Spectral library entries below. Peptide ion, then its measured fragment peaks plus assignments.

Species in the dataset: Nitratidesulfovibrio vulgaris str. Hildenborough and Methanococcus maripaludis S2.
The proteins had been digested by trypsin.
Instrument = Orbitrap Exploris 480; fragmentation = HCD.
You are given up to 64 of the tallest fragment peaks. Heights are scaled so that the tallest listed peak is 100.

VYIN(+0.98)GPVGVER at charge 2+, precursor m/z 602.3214
828.423 = 100 "y8" / 235.145 = 65 "a2" / 941.508 = 53 "y9" / 713.395 = 53 "y7" / 263.140 = 52 "b2" / 136.076 = 43 "Imm-Y"
656.375 = 20 "y6" / 471.258 = 13 "y9^2" / 460.253 = 13 "y4" / 249.160 = 11 "internal YI-28" / 129.102 = 8 / 175.120 = 7 "y1"
811.402 = 6 "y8-17" / 328.690 = 5 "y6^2" / 973.475 = 5 / 810.408 = 5 "y8-18" / 1105.568 = 4 / 1104.578 = 4 "y10"
874.409 = 4 / 923.498 = 4 "y9-18" / 213.160 = 4 / 185.165 = 3 / 277.156 = 3 "internal YI" / 147.113 = 3
764.448 = 3 / 110.071 = 2 / 120.081 = 2 / 414.715 = 2 "y8^2" / 559.318 = 2 "y5" / 304.163 = 2 "y2"
187.145 = 2 / 229.119 = 2 "internal IN(+0.98)" / 773.361 = 2 / 104.615 = 2 / 486.257 = 2 / 286.142 = 2 "internal IN(+0.98)G"
130.087 = 2 / 369.177 = 2 "internal N(+0.98)GPV" / 341.181 = 2 / 696.372 = 2 "y7-17" / 672.321 = 2 / 953.529 = 2
201.124 = 1 "internal IN(+0.98)-28" / 545.791 = 1 / 258.145 = 1 / 376.227 = 1 "b3" / 261.090 = 1 / 593.827 = 1 "parent-18^2 M+1"
782.420 = 1 / 330.166 = 1 / 215.139 = 1 / 183.150 = 1 / 639.346 = 1 "y6-17" / 585.322 = 1
353.220 = 1 "internal PVGV" / 593.323 = 1 "parent-18^2" / 904.468 = 1 / 143.118 = 1 / 705.358 = 1 / 573.249 = 1
482.264 = 1 "internal PVGVE" / 944.546 = 1 / 1058.560 = 1 / 831.473 = 1
P(correct): 0.99

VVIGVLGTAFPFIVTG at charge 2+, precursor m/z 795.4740
957.578 = 100 "b10" / 177.087 = 79 "y2" / 369.250 = 71 "b4" / 468.319 = 65 "b5" / 792.500 = 58 "b9-18" / 199.144 = 47 "b2"
358.213 = 45 "internal PFI" / 245.129 = 41 "internal FP" / 810.510 = 40 "b9" / 201.124 = 39 "internal VT" / 939.568 = 30 "b10-18" / 581.403 = 30 "b6"
171.150 = 29 "a2" / 457.281 = 28 "internal PFIV" / 276.156 = 26 "y3" / 527.819 = 25 / 1003.566 = 25 / 1201.699 = 24 "b12"
270.182 = 24 "internal VIG" / 120.081 = 22 "Imm-F" / 440.326 = 21 "a5" / 479.295 = 21 / 734.387 = 20 / 482.335 = 19
759.450 = 17 / 355.233 = 17 / 633.355 = 17 / 173.128 = 16 "internal VT-28" / 217.134 = 16 "internal FP-28" / 721.461 = 16 "b8-18"
558.334 = 15 "internal PFIVT" / 341.258 = 14 "a4" / 858.514 = 14 / 844.501 = 14 / 330.217 = 14 / 1183.701 = 13
638.425 = 13 "b7" / 711.448 = 12 / 615.351 = 12 "y6-18" / 739.471 = 12 "b8" / 185.165 = 11 "internal VI-28" / 706.396 = 10
213.161 = 10 "internal VI" / 159.077 = 10 "y2-18" / 646.356 = 10 / 693.435 = 10 / 553.404 = 9 / 741.436 = 9
256.166 = 9 / 258.146 = 9 "y3-18" / 833.459 = 9 "y8-18" / 383.266 = 8 "internal IGVL" / 576.327 = 8 / 490.271 = 8
1116.649 = 8 / 312.231 = 8 "b3" / 539.360 = 8 / 847.475 = 8 / 621.306 = 7 / 429.295 = 7
523.320 = 7 / 505.280 = 7 "internal FPFI" / 745.426 = 7 / 679.417 = 7
P(correct): 0.99

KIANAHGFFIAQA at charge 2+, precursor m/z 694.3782
493.765 = 100 "b9^2" / 200.103 = 75 "y2-18" / 129.103 = 69 / 1170.643 = 68 "b11" / 986.521 = 64 "b9" / 479.767 = 57
550.307 = 56 "b10^2" / 536.309 = 49 / 1099.605 = 49 "b10" / 201.087 = 41 "y2-17" / 585.825 = 36 "b11^2" / 420.230 = 35 "b8^2"
218.114 = 33 "y2" / 839.455 = 27 "b8" / 272.125 = 19 "y3-17" / 101.071 = 17 "Imm-Q" / 289.152 = 17 "y3" / 635.363 = 16 "b6"
571.831 = 15 / 858.425 = 15 / 120.081 = 14 "Imm-F" / 1111.642 = 14 / 406.233 = 13 / 1071.606 = 13 "a10"
556.322 = 12 / 649.854 = 12 "b12^2" / 183.077 = 12 / 1142.645 = 12 "a11" / 444.281 = 11 / 1057.540 = 11
594.341 = 10 / 677.333 = 10 / 485.252 = 10 "b9-17^2" / 529.282 = 9 / 1146.573 = 9 "y11" / 745.344 = 9
958.534 = 9 / 346.696 = 8 "b7^2" / 276.172 = 8 / 969.502 = 8 "b9-17" / 929.467 = 7 / 965.479 = 7
352.167 = 7 "internal GFF" / 471.252 = 6 / 676.350 = 6 / 527.797 = 6 / 692.386 = 6 "b7" / 541.792 = 6 "b10-17^2"
233.165 = 6 "internal FI-28" / 498.303 = 6 "b5" / 673.358 = 6 / 1153.618 = 6 "b11-17" / 261.161 = 6 "internal FI" / 1082.595 = 5
811.452 = 5 / 185.128 = 5 "internal IA" / 607.367 = 5 "a6" / 110.071 = 5 "Imm-H" / 971.506 = 5 / 577.305 = 5
227.103 = 5 / 685.875 = 5 / 313.187 = 5 "internal IAQ" / 668.357 = 5
P(correct): 0.99